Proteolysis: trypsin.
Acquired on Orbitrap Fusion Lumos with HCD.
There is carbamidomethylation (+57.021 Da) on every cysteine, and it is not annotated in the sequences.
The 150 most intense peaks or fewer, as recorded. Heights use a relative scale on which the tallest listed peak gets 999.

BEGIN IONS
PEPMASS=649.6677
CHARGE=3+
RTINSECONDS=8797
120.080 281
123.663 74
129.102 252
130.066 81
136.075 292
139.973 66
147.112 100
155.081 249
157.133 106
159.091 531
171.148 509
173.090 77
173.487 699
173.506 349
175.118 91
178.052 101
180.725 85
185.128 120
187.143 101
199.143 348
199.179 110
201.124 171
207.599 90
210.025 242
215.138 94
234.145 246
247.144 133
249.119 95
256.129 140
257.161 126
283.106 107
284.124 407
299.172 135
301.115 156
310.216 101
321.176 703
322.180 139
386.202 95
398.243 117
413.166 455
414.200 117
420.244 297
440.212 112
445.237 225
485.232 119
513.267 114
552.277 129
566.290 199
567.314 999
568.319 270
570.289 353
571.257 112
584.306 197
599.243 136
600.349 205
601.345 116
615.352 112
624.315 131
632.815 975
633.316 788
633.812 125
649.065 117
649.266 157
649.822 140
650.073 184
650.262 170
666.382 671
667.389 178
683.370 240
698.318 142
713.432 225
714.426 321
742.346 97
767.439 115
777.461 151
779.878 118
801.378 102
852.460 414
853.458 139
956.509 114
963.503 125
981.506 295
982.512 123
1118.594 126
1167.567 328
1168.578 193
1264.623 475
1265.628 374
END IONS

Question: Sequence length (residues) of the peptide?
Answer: Length: 19 residues.

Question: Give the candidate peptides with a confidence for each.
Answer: {"VVADGAGLPGEEWVFVSSK": "near certain"}

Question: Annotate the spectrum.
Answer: 120.080 -> imm. F | 129.102 -> y1-18 | 147.112 -> y1 | 155.081 -> int. PG | 159.091 -> imm. W | 171.148 -> a2 | 199.143 -> b2 | 234.145 -> y2 | 247.144 -> int. VF | 284.124 -> int. PGE | 299.172 -> int. GAGL | 301.115 -> int. DGAG | 321.176 -> y3 | 322.180 -> y3 iso1 | 413.166 -> int. PGEE | 420.244 -> y4 | 513.267 -> b6 | 552.277 -> b7-18 | 567.314 -> y5 | 568.319 -> y5 iso1 | 570.289 -> b7 | 599.243 -> int. PGEEW | 632.815 -> y11(2+) | 633.316 -> y11(2+) iso1 | 633.812 -> y11(2+) iso2 | 666.382 -> y6 | 667.389 -> y6 iso1 | 683.370 -> b8 | 698.318 -> int. PGEEWV | 852.460 -> y7 | 853.458 -> y7 iso1 | 963.503 -> y8-18 | 981.506 -> y8 | 982.512 -> y8 iso1 | 1167.567 -> y10 | 1168.578 -> y10 iso1 | 1264.623 -> y11 | 1265.628 -> y11 iso1